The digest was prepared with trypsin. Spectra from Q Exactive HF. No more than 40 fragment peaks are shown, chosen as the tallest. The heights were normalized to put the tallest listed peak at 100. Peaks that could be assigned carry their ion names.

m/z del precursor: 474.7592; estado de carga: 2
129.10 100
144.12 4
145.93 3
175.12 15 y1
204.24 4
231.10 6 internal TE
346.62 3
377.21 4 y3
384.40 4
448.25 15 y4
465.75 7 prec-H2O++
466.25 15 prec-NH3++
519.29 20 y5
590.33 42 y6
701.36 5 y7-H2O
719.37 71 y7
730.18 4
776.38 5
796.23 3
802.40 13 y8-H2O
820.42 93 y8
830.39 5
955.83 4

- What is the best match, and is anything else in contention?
  KTEAAATTR [secure, 99%]